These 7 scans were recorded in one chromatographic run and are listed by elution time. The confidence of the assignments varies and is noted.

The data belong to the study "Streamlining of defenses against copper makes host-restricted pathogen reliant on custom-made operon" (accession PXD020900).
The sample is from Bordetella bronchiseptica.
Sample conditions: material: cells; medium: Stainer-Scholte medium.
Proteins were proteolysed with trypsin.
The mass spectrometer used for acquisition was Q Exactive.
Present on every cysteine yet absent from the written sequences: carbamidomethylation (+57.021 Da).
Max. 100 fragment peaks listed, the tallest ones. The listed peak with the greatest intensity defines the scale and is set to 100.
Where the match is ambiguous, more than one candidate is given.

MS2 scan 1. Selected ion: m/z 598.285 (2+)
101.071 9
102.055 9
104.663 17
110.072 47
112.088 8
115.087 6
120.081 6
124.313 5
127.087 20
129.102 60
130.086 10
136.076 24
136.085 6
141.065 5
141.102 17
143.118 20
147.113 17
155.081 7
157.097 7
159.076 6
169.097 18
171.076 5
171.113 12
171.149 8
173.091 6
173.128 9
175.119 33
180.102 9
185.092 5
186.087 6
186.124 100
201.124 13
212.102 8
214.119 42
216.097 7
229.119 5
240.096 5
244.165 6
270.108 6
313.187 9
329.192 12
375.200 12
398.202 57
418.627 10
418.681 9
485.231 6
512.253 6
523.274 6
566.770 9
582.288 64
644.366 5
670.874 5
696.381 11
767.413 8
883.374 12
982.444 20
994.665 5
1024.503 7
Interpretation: NVVEGDPSPD[Dehydrated]GK
How sure: doubtful
Next best: n/a
Observed mass: 1194.555 Da
Peak annotations: 102.055 (imm E); 129.102 (y1-H2O); 130.086 (y1-NH3); 147.113 (y1); 186.124 (a2); 214.119 (b2); 270.108 (int GDP); 313.187 (b3); 398.202 (y4); 485.231 (y5); 582.288 (y6); 883.374 (y9); 982.444 (y10)

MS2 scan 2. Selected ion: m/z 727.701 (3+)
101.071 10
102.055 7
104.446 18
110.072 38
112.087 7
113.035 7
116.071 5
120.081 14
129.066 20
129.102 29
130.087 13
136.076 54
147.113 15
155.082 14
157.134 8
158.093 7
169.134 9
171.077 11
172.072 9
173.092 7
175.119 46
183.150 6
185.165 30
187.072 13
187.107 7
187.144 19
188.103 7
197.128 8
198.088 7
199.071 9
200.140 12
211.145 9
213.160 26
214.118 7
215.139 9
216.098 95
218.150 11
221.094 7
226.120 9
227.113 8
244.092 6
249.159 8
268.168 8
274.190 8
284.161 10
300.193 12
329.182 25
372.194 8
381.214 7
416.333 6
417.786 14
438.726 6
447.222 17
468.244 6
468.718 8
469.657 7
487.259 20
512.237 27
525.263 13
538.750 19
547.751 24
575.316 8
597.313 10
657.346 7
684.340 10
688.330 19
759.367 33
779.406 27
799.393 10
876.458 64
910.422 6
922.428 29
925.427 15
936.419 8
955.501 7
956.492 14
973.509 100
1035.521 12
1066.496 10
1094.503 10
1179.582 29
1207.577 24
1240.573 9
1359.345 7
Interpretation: SRQPQSHDSALPPGFGTLER as its M+1 isotope
How sure: confident
Next best: n/a
Formula: C93H146N30O31; Calculated monoisotopic mass: 2179.0770 Da; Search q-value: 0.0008; Protein match: Pseudouridine synthase (L490_3082, A0ABR4R904); Protein positions: 364-383; Species: Bordetella bronchiseptica; Observed mass: 2180.081 Da (M+1 peak)
Peak annotations: 101.071 (imm Q); 102.055 (imm E); 110.072 (imm H); 112.087 (imm R-NH3); 120.081 (imm F); 158.093 (y1-NH3); 175.119 (y1); 226.120 (b4-H2O^2); 227.113 (b2-NH3); 372.194 (b3); 438.726 (y8^2); 468.718 (b8^2); 487.259 (y9^2); 512.237 (b9^2); 538.750 (b10-H2O^2); 547.751 (b10^2); 575.316 (y5); 597.313 (b5); 684.340 (b6); 779.406 (y7); 876.458 (y8); 936.419 (b8); 955.501 (y9-H2O); 956.492 (y9-NH3); 973.509 (y9); 1094.503 (b10); 1179.582 (a11); 1207.577 (b11)

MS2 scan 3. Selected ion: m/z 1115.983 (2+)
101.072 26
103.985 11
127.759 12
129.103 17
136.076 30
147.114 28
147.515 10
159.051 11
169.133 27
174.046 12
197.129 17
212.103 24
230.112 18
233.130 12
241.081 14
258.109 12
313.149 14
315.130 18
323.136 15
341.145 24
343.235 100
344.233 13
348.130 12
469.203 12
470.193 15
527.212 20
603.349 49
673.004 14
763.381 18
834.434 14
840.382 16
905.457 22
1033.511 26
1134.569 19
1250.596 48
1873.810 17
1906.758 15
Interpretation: QTQEGYDCNTGAAACPYPVK as its M+1 isotope
How sure: fairly confident
Next best: n/a
Formula: C93H140N26O34S2; Calculated monoisotopic mass: 2228.9467 Da; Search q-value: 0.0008; Protein match: ABC transporter, substrate-binding protein, family 7 (L490_2820, A0ABR4RCW3); Protein positions: 276-295; Species: Bordetella bronchiseptica; Observed mass: 2229.951 Da (M+1 peak)
Peak annotations: 101.072 (a1); 129.103 (y1-H2O); 136.076 (imm Y); 147.114 (y1); 169.133 (int PV-CO); 197.129 (int PV); 212.103 (b2-H2O); 230.112 (b2); 258.109 (int QE); 315.130 (int QEG); 341.145 (b3-NH3); 343.235 (y3); 469.203 (b4-H2O); 470.193 (b4-NH3); 527.212 (b5-NH3); 603.349 (y5); 763.381 (y6); 834.434 (y7); 905.457 (y8); 1033.511 (y10); 1134.569 (y11)

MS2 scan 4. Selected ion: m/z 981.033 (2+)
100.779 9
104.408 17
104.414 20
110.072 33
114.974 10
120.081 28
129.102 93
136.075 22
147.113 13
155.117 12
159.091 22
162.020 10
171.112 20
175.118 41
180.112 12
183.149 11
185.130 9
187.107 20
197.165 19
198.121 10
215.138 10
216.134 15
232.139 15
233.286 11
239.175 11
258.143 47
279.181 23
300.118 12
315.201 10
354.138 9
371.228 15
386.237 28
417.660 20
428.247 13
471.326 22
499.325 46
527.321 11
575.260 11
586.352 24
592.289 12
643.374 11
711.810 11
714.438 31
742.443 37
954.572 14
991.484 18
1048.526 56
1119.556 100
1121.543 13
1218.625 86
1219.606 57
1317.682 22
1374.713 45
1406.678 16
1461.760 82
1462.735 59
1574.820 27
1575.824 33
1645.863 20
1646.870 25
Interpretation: KSVALSGVVAGNTALCTVGR as its M+1 isotope
How sure: confident
Next best: n/a
Formula: C82H146N26O27S; Calculated monoisotopic mass: 1959.0571 Da; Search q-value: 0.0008; Protein match: Citrate synthase (prpC, A0ABR4RIM4); Protein positions: 29-48; Species: Bordetella bronchiseptica; Observed mass: 1960.051 Da (M+1 peak)
Peak annotations: 171.112 (int VA); 175.118 (y1); 185.130 (int AL); 187.107 (int SV); 198.121 (b2-H2O); 216.134 (b2); 232.139 (y2); 258.143 (int SVA); 315.201 (b3); 371.228 (int SVAL); 386.237 (b4); 471.326 (a5); 499.325 (b5); 575.260 (y5-NH3); 586.352 (b6); 592.289 (y5); 643.374 (b7); 742.443 (b8); 991.484 (y9); 1048.526 (y10); 1119.556 (y11); 1218.625 (y12); 1317.682 (y13); 1374.713 (y14); 1461.760 (y15); 1574.820 (y16); 1575.824 (y16+i); 1645.863 (y17); 1646.870 (y17+i)

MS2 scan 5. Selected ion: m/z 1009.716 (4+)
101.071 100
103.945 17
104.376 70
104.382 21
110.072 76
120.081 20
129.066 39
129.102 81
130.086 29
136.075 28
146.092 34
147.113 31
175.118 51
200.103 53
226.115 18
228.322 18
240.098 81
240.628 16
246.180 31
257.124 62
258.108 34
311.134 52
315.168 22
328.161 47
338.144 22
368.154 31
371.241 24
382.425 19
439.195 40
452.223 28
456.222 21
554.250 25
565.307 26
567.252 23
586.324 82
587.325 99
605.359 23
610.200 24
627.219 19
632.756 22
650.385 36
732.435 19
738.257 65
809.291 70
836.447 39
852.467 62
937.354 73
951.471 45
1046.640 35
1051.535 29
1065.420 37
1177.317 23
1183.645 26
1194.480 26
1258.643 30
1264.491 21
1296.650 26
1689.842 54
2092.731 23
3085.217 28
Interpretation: M[Oxidation]YAD[Dehydrated]MQAQQQAQQQQAADNAKPVDDNVVDADFKEVK
How sure: doubtful
Next best: MYAD[Dehydrated]M[Oxidation]QAQQQAQQQQAADNAKPVDDNVVDADFKEVK (doubtful)
Observed mass: 4034.835 Da
Peak annotations under the best match: 101.071 (imm Q); 120.081 (imm F); 129.102 (y1-H2O); 130.086 (y1-NH3); 136.075 (imm Y); 147.113 (y1); 246.180 (y2); 258.108 (int AAD); 328.161 (int QAQ); 456.222 (int QAQQ); 610.200 (b5); 650.385 (y5); 738.257 (b6); 809.291 (b7); 836.447 (y7); 937.354 (b8); 951.471 (y8); 1065.420 (b9); 1264.491 (b11); 1689.842 (y15)

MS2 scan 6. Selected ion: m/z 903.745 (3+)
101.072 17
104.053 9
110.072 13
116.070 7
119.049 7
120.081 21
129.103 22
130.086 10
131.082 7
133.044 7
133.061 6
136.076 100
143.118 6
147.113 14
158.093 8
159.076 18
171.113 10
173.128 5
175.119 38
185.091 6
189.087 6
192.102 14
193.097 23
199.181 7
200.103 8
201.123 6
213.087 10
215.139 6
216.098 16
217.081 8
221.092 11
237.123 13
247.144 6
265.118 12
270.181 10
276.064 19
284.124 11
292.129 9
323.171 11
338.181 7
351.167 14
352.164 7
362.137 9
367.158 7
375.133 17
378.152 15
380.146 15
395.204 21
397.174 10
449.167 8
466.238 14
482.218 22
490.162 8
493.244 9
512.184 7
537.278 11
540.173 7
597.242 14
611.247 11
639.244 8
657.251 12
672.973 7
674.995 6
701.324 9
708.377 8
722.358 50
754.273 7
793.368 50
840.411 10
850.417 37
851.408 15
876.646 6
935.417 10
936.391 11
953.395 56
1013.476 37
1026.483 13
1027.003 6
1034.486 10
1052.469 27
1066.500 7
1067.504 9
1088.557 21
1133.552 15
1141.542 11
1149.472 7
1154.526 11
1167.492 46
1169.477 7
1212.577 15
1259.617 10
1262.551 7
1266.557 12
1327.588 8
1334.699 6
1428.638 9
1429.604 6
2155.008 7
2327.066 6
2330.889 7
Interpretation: SAGYYDPPGASTITDAQYQGQAAGYR as its M+1 isotope
How sure: confident
Next best: n/a
Formula: C118H170N32O42; Calculated monoisotopic mass: 2707.2150 Da; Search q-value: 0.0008; Protein match: N-acetyltransferase YedL (L490_4259, A0ABR4RIH7); Protein positions: 36-61; Species: Bordetella bronchiseptica; Observed mass: 2708.213 Da (M+1 peak)
Peak annotations: 101.072 (imm Q); 131.082 (a2); 136.076 (imm Y); 158.093 (y1-NH3); 159.076 (b2); 175.119 (y1); 200.103 (int AAG); 216.098 (b3); 292.129 (int AGY); 323.171 (int PPGA); 338.181 (y2); 367.158 (int DPPG); 395.204 (y3); 466.238 (y4); 537.278 (y5); 639.244 (b6-H2O); 657.251 (b6); 722.358 (y7); 850.417 (y8); 1013.476 (y9); 1026.483 (y20^2); 1141.542 (y10); 1149.472 (b12-H2O); 1167.492 (b12); 1212.577 (y11); 1327.588 (y12); 1428.638 (y13)

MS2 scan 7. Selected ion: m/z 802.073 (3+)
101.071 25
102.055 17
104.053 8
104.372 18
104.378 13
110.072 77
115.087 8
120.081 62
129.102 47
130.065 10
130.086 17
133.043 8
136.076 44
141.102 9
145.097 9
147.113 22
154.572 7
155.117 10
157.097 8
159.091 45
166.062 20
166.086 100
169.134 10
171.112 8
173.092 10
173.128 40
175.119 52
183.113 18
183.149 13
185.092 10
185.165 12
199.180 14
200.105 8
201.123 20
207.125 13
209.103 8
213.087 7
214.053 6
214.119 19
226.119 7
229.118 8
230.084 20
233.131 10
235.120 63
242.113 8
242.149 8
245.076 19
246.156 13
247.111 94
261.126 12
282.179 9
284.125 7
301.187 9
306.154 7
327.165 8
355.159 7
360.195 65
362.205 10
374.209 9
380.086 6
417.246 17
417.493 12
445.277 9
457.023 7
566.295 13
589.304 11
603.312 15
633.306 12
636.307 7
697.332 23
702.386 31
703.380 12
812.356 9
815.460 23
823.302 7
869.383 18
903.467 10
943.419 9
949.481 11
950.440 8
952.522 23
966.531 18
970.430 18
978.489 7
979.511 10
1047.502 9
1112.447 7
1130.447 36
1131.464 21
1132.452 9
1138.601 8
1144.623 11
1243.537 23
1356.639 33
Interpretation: SLPHASLENNTTWHLVADIER as its M+1 isotope
How sure: fairly confident
Next best: n/a
Formula: C105H163N31O34; Calculated monoisotopic mass: 2402.1979 Da; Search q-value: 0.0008; Protein match: Proline iminopeptidase (pip, A0ABR4R9I8); Protein positions: 72-92; Species: Bordetella bronchiseptica; Observed mass: 2403.197 Da (M+1 peak)
Peak annotations: 102.055 (imm E); 110.072 (imm H); 159.091 (imm W); 173.128 (a2); 175.119 (y1); 183.113 (b2-H2O); 201.123 (b2); 306.154 (int PHA); 417.246 (y3); 603.312 (y5); 633.306 (b12^2); 702.386 (y6); 815.460 (y7); 949.481 (b9); 952.522 (y8); 1138.601 (y9)